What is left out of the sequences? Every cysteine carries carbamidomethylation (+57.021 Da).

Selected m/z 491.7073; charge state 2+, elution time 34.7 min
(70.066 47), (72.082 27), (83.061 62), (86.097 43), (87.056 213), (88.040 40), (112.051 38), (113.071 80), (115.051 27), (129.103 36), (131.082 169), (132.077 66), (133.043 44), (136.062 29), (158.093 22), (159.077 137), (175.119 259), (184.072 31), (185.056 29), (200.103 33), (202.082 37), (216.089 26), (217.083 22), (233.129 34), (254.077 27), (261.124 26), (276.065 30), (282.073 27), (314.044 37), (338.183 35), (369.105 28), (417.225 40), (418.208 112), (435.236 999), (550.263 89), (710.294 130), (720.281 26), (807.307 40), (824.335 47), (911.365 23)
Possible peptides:
  ASNCDPYR (0.99)
Elemental formula: C39H59N13O15S
Calculated monoisotopic mass: 981.3974 Da
Intensity explained: 80%
Precursor neutral mass: 981.400 Da
Cleavage: one end was not made by the enzyme
Annotation: 435.24 (y3), 175.12 (y1), 87.06 (imm. N), 131.08 (a2), 159.08 (b2), 710.29 (y5), 418.21 (y3-NH3), 550.26 (y4), 824.34 (y6), 70.07 (imm. P), 133.04 (imm. C(cam)), 88.04 (imm. D), 417.23 (y3-H2O), 807.31 (y6-NH3), 202.08 (internal-SN), 338.18 (y2), 233.13 (internal-PY-CO), 184.07 (internal-SN-H2O), 276.07 (internal-CD), 261.12 (internal-PY), 911.37 (y7), 158.09 (y1-NH3)

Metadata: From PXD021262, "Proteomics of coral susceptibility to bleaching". The sample: organism: Montipora capitata; material: coral tissue and skeletal matrix. Protein cleavage by trypsin. Acquisition details: instrument Q Exactive, fragmentation HCD.